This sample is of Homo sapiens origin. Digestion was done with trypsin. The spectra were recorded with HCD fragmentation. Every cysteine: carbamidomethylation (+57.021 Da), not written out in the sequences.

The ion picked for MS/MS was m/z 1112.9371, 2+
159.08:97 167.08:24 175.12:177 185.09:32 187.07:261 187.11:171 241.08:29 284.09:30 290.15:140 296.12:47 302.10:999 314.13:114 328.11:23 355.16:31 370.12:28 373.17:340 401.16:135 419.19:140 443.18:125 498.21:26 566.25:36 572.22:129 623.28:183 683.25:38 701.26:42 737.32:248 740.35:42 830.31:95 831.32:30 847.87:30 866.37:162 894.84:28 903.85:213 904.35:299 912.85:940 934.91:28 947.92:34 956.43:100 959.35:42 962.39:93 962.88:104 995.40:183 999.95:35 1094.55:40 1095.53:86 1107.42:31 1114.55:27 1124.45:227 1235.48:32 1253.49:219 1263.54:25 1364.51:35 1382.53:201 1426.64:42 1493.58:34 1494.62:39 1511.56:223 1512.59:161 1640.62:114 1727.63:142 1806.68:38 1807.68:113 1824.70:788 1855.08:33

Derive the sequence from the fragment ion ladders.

Precursor m/z 1112.9371, charge 2+, neutral mass 2223.860 Da.

y ions, from the C-terminus, starting at water plus a proton (19.018):
y1 175.12: +156.10 = R
y2 290.15: +115.03 = D
y3 419.19: +129.04 = E
y4 566.25: +147.06 = F
y5 623.28: +57.03 = G
y6 737.32: +114.04 = N
y7 866.37: +129.05 = E
y8 995.40: +129.03 = E
y9 1124.45: +129.05 = E
y10 1253.49: +129.04 = E
y11 1382.53: +129.04 = E
y12 1511.56: +129.03 = E
y13 1640.62: +129.06 = E
y14 1727.63: +87.01 = S
y15 1824.70: +97.07 = P
Gap between the last y ion and the whole peptide (MH+): 400.17 = a gap, left open

Reading from the N-terminal end, the b series starts at a proton (1.007):
b ion 187.07: +186.06 = a mass that would fit W, or A + D, or E + G
b ion 302.10: +115.03 = D
b ion 401.16: +99.06 = V
b ion 498.21: +97.05 = P
b ion 1806.68: +1308.47 = a gap, left open
Remainder from the last b ion to MH+ minus water: 400.18 = a gap, left open

Result: [186.06 Da]DVPSEEEEEEENGFEDR, incomplete where a mass is shown.

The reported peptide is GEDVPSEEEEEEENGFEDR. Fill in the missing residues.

186.06 Da is GE, whose residues add up to 186.064.
The peptide's calculated mass is 2223.856 Da.

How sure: high, 99%
Ions assigned: 159.08 is a2 | 167.08 is internal PS-H2O | 175.12 is y1 | 185.09 is internal PS | 187.07 is b2 | 284.09 is b3-H2O | 290.15 is y2 | 296.12 is internal PSE-H2O | 302.10 is b3 | 314.13 is internal PSE | 373.17 is a4 | 401.16 is b4 | 419.19 is y3 | 443.18 is internal PSEE | 498.21 is b5 | 566.25 is y4 | 572.22 is internal PSEEE | 623.28 is y5 | 683.25 is y11-NH3^2 | 701.26 is internal PSEEEE | 737.32 is y6 | 866.37 is y7 | 903.85 is y15-H2O^2 | 904.35 is y15-H2O^2 isotope | 912.85 is y15^2 | 962.39 is y16^2 | 995.40 is y8 | 1107.42 is y9-NH3 | 1124.45 is y9 | 1235.48 is y10-H2O | 1253.49 is y10 | 1364.51 is y11-H2O | 1382.53 is y11 | 1511.56 is y12 | 1640.62 is y13 | 1727.63 is y14 | 1806.68 is b16 | 1807.68 is y15-NH3 | 1824.70 is y15